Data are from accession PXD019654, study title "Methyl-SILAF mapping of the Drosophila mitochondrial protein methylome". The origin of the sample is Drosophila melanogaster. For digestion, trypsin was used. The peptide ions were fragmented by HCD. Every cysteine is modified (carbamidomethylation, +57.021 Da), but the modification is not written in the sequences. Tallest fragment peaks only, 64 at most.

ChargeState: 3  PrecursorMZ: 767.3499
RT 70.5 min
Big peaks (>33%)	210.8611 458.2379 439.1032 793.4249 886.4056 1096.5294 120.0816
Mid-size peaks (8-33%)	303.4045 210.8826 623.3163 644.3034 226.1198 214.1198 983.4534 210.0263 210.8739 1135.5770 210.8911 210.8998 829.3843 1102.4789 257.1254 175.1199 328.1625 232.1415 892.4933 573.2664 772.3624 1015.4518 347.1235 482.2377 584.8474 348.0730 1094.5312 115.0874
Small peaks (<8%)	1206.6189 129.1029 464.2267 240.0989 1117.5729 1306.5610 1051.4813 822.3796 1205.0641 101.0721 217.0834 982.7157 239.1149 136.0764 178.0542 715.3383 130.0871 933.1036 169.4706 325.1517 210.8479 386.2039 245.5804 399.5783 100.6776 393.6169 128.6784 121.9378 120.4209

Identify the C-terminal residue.
R, that is, arginine.

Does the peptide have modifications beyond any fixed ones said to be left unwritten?
No modifications to list.

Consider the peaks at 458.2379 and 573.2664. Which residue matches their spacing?
The gap equals 115.0285 and corresponds to aspartate (D), which has a residue mass of 115.0269.

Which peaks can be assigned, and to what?
458.2379 [y4]; 886.4056 [y10]; 120.0816 [imm. F]; 644.3034 [y6]; 829.3843 [y9]; 1102.4789 [y12]; 257.1254 [b2]; 175.1199 [y1]; 232.1415 [y2]; 573.2664 [y5]; 772.3624 [y8]; 1015.4518 [y11]; 482.2377 [b4]; 464.2267 [b4-H2O]; 240.0989 [b2-NH3]; 1306.5610 [y14]; 1051.4813 [b10]; 822.3796 [b7]; 101.0721 [a1]; 239.1149 [b2-H2O]; 715.3383 [y7]

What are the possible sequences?
QQPQPDQTAGFSEGGGAADPEGR [0.99]

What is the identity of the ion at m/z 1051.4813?
The signal at m/z 1051.4813 corresponds to b10, namely the first 10 residues (QQPQPDQTAG), charge 1+.

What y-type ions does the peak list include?
y1, y2, y4, y5, y6, y7, y8, y9, y10, y11, y12 and y14.